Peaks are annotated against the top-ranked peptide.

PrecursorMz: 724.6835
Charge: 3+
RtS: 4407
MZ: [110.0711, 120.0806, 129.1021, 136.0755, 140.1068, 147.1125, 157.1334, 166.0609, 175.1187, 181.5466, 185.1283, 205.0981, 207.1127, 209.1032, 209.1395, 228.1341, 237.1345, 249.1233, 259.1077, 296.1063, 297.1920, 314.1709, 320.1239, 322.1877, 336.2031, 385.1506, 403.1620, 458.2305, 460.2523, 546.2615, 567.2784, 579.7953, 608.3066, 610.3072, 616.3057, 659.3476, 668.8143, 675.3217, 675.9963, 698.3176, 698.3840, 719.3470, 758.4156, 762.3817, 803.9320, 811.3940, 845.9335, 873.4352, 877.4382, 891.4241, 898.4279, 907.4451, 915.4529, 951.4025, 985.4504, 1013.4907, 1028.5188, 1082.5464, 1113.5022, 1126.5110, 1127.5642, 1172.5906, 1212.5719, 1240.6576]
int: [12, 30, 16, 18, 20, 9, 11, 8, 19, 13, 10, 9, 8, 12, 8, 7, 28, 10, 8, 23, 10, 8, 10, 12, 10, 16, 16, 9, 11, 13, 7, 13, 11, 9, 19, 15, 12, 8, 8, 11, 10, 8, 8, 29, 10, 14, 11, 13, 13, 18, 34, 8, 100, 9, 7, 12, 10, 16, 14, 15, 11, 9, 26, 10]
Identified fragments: 175.1187 y1 +R, 811.3940 y7, 898.4279 y8 +S, 1082.5464 y9 +K[+56.0262], 610.3072 y10++ +H, 205.0981 b2 +FG, 320.1239 b3 +D, 891.4241 b15++, 110.0711 immonium H, 120.0806 immonium F, 136.0755 immonium Y
Suggested sequence: FGDYNKEVHK[+56.0262]SGYLSSER (0.40)
Measured neutral mass: 2171.029 Da

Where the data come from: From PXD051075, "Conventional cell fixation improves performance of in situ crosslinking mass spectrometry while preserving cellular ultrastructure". Species listed for the study: Escherichia coli and Homo sapiens. Sample details: strain: A549; material: cells; treatment: no fixation; dose: 1 mM labeling reagent; time: 30 min labeling; medium: Ham's F-12K with 10% FBS. Digestion: trypsin. Acquisition: HCD on Orbitrap Eclipse.